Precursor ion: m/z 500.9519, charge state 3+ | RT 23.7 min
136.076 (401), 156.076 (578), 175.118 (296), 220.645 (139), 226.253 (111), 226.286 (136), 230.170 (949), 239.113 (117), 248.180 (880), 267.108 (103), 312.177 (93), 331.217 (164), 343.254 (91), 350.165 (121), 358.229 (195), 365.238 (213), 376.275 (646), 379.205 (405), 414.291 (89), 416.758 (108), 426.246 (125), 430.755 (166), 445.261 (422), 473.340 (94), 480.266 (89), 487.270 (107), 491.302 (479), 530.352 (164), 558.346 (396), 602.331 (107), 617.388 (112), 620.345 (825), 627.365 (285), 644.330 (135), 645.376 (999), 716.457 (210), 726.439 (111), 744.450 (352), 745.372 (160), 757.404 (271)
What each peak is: 230.170 [whole tag]; 239.113 [internal HE-CO]; 267.108 [internal HE]; 331.217 [b(1)]; 376.275 [y(1)]; 379.205 [y(4)^2+]; 445.261 [b(2)]; 491.302 [y(2)]; 530.352 [a(3)]; 558.346 [b(3)]; 602.331 [y(3)-H2O]; 620.345 [y(3)]; 627.365 [b(4)-H2O]; 645.376 [b(4)]; 726.439 [b(5)-H2O]; 744.450 [b(5)]; 757.404 [y(4)]
Assignment: (+229.16)-TNLSVHEDK(+229.16) - confident, 99%
PTMs: a TMT 6/10/11-plex tag on the N-terminus and a TMT 6/10/11-plex tag on K9; Calculated mass: 1499.8350 Da; Explained intensity: 59%; Bond coverage: 8 of 8; Measured neutral mass: 1499.834 Da; Residues whose order the peaks leave open: none

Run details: The sample comes from Homo sapiens. The sample: strain: SaOS-2; material: osteosarcoma cells; tmt mix: MST4 overexpression and empty vector control, three replicates each. Proteins were cut into peptides with trypsin. Spectra were acquired by HCD fragmentation; the instrument was Orbitrap Fusion.